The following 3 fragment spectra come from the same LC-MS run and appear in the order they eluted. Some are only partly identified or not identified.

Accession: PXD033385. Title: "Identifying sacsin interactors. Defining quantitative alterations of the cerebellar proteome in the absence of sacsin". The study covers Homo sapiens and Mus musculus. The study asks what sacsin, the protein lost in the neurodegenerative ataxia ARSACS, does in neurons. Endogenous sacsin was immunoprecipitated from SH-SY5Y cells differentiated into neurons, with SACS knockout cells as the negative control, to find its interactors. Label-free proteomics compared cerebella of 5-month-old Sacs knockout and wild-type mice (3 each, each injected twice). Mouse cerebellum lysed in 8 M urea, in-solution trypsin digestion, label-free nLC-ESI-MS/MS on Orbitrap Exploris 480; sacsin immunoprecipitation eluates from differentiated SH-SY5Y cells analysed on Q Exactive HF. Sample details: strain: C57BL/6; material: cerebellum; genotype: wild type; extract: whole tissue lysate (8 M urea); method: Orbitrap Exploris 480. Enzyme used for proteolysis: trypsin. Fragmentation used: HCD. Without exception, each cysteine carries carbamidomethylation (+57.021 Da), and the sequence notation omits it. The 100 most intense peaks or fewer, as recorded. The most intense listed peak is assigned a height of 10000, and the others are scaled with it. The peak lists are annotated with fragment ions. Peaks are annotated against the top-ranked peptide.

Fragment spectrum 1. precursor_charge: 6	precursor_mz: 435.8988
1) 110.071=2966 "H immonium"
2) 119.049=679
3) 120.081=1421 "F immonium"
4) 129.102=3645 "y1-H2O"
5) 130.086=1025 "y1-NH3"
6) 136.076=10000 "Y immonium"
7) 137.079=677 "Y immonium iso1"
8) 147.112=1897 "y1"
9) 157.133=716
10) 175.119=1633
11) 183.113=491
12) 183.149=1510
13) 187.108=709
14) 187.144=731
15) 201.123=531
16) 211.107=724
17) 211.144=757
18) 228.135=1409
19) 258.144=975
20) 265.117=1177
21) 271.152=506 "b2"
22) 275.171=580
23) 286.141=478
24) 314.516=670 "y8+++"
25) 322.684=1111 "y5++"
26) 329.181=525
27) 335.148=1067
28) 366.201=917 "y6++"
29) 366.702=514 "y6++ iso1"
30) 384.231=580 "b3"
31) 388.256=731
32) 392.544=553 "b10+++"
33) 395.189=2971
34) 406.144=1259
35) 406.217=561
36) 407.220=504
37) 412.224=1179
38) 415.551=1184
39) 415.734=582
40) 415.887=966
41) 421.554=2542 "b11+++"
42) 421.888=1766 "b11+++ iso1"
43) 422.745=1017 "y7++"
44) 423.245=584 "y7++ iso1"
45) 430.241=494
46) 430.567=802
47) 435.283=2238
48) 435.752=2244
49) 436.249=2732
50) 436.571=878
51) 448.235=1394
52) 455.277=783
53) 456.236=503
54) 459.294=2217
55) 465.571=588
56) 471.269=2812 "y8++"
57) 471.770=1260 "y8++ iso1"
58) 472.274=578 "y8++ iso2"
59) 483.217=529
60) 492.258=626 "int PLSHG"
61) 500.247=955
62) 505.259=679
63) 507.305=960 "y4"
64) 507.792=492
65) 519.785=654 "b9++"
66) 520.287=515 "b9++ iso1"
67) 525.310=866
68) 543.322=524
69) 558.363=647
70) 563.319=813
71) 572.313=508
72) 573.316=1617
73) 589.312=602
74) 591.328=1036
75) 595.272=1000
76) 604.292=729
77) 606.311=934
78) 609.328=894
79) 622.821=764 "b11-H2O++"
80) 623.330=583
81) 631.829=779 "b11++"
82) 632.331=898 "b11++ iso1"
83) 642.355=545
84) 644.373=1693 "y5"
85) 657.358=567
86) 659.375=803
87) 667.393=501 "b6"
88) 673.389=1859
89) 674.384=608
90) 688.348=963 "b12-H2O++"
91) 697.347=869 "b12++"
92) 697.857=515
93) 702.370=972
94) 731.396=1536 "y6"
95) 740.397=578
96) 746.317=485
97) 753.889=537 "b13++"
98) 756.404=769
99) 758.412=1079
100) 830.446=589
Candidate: NRLPSVHPHHSMLYPLSHGFRK [0.99]

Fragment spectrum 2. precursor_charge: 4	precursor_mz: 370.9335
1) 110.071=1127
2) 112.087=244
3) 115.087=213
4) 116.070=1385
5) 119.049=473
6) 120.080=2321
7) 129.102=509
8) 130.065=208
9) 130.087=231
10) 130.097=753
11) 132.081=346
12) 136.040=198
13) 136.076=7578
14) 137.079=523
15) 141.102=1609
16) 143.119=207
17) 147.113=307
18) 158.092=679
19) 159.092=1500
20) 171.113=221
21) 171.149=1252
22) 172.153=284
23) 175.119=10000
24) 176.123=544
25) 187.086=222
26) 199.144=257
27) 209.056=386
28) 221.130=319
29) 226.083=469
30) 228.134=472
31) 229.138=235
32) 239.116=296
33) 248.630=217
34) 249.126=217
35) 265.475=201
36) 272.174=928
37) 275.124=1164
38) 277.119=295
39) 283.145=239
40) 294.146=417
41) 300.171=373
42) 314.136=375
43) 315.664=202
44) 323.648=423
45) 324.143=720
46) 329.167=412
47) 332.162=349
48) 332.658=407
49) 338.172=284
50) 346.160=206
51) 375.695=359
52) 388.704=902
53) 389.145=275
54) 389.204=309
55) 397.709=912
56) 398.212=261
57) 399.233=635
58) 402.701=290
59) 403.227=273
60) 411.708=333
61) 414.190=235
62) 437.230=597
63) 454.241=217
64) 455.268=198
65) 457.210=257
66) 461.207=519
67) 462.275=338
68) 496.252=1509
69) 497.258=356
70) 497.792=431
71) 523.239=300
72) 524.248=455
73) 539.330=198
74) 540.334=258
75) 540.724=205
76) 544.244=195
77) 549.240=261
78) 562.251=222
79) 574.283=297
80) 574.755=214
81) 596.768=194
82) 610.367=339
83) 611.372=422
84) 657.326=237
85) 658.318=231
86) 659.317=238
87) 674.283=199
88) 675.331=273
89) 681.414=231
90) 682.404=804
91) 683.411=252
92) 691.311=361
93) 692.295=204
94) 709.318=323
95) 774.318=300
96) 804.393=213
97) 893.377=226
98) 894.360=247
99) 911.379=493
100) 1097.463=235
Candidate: unassigned

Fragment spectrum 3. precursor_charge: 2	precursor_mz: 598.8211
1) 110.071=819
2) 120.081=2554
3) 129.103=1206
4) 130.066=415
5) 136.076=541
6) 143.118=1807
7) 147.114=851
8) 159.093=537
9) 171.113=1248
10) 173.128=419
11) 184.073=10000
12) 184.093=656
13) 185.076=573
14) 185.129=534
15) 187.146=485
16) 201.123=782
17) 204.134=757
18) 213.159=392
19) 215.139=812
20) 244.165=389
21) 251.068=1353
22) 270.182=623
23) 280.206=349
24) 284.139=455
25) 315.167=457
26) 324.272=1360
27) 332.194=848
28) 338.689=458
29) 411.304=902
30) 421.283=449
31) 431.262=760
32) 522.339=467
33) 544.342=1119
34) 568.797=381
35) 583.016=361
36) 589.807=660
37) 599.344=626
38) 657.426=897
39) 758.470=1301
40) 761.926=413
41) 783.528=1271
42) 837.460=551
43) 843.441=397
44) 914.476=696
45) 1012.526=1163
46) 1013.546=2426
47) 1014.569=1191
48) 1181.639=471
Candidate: unassigned